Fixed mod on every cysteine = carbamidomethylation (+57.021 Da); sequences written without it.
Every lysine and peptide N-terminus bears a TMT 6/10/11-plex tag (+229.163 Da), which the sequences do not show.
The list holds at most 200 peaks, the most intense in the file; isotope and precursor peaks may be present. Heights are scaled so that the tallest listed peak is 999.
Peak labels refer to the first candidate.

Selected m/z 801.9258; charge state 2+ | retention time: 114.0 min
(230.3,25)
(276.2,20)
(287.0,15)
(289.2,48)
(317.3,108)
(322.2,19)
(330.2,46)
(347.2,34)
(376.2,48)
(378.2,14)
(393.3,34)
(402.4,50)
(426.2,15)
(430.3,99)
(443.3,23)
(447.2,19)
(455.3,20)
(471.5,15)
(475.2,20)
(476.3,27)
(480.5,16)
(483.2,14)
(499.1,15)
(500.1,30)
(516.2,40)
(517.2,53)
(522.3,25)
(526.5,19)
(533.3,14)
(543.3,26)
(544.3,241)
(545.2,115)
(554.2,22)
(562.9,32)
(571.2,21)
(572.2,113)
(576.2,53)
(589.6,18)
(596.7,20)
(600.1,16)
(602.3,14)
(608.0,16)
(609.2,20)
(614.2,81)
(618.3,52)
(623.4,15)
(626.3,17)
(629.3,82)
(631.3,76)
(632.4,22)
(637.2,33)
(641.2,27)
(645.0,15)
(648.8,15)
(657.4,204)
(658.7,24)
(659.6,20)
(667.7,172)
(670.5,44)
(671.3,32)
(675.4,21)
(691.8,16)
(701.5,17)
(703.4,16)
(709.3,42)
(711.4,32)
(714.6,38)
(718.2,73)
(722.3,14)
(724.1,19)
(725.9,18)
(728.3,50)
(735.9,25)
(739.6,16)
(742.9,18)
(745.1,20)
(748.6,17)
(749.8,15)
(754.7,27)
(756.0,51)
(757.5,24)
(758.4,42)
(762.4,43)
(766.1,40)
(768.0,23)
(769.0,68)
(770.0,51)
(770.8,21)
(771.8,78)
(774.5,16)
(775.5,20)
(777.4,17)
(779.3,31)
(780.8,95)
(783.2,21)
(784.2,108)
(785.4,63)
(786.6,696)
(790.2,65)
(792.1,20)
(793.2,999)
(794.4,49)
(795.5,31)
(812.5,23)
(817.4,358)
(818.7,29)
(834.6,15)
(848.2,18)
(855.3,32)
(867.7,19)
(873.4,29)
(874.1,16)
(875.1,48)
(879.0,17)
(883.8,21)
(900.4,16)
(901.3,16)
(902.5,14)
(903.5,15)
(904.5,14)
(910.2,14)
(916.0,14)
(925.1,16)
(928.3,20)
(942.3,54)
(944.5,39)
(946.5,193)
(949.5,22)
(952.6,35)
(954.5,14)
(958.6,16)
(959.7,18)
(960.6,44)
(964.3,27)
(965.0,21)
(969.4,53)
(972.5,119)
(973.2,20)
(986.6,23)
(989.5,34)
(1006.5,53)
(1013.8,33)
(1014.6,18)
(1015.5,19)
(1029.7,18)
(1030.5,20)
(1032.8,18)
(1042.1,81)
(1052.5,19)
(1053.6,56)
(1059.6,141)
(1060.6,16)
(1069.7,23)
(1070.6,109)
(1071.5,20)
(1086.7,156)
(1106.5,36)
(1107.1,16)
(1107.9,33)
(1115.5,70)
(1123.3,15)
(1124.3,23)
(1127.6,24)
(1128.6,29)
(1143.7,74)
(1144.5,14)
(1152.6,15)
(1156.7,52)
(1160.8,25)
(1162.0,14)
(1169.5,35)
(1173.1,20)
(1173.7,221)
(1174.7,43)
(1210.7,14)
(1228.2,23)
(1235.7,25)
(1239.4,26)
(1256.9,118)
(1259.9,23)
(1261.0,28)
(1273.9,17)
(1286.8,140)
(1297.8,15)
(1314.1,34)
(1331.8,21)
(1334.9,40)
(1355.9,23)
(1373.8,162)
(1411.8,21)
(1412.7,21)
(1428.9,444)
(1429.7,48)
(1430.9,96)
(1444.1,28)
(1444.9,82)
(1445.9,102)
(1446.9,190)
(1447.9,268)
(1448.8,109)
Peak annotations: 347.2 y3 +GDR, 517.2 y5 +GL, 631.3 y6 +N, 817.4 y7 +W, 946.5 y8 +E, 1059.6 y9 +L, 1173.7 y10 +N, 1286.8 y11 +L, 317.3 b1 +S, 430.3 b2 +L, 544.3 b3 +N, 657.4 b4 +L, 786.6 b5 +E, 972.5 b6 +W, 1086.7 b7 +N, 1143.7 b8 +G, 1256.9 b9 +L, 1428.9 b11 +GD, 614.2 y6-NH3, 1156.7 y10-NH3, 1069.7 b7-NH3, 1411.8 b11-NH3, 289.2 a1, 402.4 a2, 793.2 prec-H2O++, 545.2 b3 13C, 632.4 y6 13C, 1060.6 y9 13C, 1144.5 b8 13C, 1174.7 y10 13C, 1412.7 b11-NH3 13C, 1429.7 b11 13C
Shortlist:
1. SLNLEWNGLGDR (99%)
Precursor error: +0.4 ppm
Share of listed intensity explained: 46%
Backbone bonds with an ion: 10 of 11
Protein match: Uncharacterized protein (PAPYR_698, A0ABQ8UU90)
Location: 132-143
Protein's organism: Paratrimastix pyriformis
Measured neutral mass: 1601.837 Da

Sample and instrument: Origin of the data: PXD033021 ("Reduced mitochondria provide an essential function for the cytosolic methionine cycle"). Material from Paratrimastix pyriformis was analysed. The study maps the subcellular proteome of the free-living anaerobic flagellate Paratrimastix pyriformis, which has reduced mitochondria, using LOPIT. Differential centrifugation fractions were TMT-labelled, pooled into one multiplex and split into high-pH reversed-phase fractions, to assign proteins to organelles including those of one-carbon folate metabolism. Proteins were proteolysed with trypsin. Fragmentation: CID; instrument: Orbitrap Fusion. Low-resolution MS/MS; allow 0.5 m/z on fragment masses.